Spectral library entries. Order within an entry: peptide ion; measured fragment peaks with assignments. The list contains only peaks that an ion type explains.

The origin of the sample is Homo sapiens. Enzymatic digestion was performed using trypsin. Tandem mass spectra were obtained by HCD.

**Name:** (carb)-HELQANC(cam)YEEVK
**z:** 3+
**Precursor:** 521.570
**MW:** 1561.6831
mz,Abundance,annotation
101.071,10.2,immonium Q
102.055,19.4,immonium E
110.072,18.9,immonium H
129.102,36.6,y1-H2O
130.086,27.4,y1-NH3
133.043,11.1,immonium C(cam)
136.076,100.0,immonium Y
147.113,43.8,y1
153.077,8.1,a1
181.073,11.4,b1
246.182,22.8,y2
310.114,32.2,b2
357.214,11.2,y3-H2O
375.225,9.5,y3
422.156,9.0,int. YEE
423.199,26.1,b3
486.257,15.5,y4-H2O
504.267,25.1,y4
534.231,12.7,b4-NH3
551.257,19.5,b4
605.273,6.5,b5-NH3
622.291,11.2,b5
667.328,21.8,y5
827.359,13.3,y6
924.380,6.8,y7-NH3
END
Posterior probability: 99%

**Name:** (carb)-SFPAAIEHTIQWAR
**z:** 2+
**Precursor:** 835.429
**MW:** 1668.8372
mz,Abundance,annotation
110.072,4.8,immonium H
120.081,46.4,immonium F
141.102,4.6,int. PA-CO
157.134,3.8,int. AI-CO
169.097,15.3,int. PA
175.119,14.1,y1
185.129,4.3,int. AI
240.134,32.4,int. PAA
246.156,5.8,y2
260.103,14.8,b2-H2O
278.113,5.6,b2
353.219,8.0,int. PAAI
375.166,12.7,b3
432.235,8.2,y3
446.202,17.4,b4
456.243,5.4,y7²⁺
482.262,8.8,int. PAAIE
517.242,15.1,b5
560.295,11.6,y4
577.311,4.5,y9²⁺
612.827,11.9,y10²⁺
648.351,4.9,y11²⁺
673.378,11.0,y5
687.867,10.8,y12-H2O²⁺
696.873,100.0,y12²⁺
770.408,14.6,y13²⁺
774.426,24.2,y6
826.422,3.9,p-H2O²⁺
826.915,11.2,p-NH3²⁺
911.485,38.4,y7
1022.518,5.0,y8-H2O
1040.527,52.0,y8
1153.612,27.8,y9
1224.651,14.5,y10
1295.689,13.0,y11
1392.741,19.0,y12
END
Posterior probability: 99%